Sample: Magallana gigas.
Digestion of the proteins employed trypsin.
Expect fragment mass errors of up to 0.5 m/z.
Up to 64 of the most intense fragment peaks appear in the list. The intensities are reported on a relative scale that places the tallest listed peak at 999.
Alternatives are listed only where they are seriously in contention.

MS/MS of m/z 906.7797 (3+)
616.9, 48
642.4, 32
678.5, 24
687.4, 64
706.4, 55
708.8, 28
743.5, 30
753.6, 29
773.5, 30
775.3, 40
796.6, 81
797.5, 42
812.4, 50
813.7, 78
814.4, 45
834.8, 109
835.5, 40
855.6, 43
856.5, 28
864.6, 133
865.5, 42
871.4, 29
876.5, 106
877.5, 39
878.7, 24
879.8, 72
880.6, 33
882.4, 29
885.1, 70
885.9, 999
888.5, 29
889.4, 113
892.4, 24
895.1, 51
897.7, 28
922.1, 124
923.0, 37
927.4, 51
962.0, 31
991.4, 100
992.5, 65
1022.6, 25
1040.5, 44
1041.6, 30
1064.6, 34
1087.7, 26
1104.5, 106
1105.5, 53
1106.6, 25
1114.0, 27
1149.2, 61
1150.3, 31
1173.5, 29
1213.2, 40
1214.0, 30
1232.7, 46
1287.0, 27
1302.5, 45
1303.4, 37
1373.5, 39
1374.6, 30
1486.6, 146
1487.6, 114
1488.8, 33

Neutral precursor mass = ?
Subtract 1.00728 from the m/z and multiply the result by 3: 2717.317 Da.

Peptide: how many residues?
Residues: 24.

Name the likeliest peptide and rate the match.
TDDEAVQREEEAIKLDGLNVAQM[Oxidation]K
Confidence: 99%

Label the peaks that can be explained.
687.4 b12^2+
706.4 y6
773.5 y14^2+
796.6 y21^3+
834.8 y22^3+
864.6 b15^2+
876.5 y8
877.5 y8 isotope
922.1 b16^2+
991.4 y9
992.5 y9 isotope
1104.5 y10
1105.5 y10 isotope
1149.2 b21^2+
1173.5 b10
1213.2 b22^2+
1232.7 y11
1302.5 b11
1303.4 b11 isotope
1373.5 b12
1374.6 b12 isotope
1486.6 b13
1487.6 b13 isotope

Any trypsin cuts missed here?
2 found, after R8 and K14.

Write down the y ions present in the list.
y6, y8, y9, y10, y11, y14, y21 and y22.

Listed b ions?
b10, b11, b12, b13, b15, b16, b21 and b22.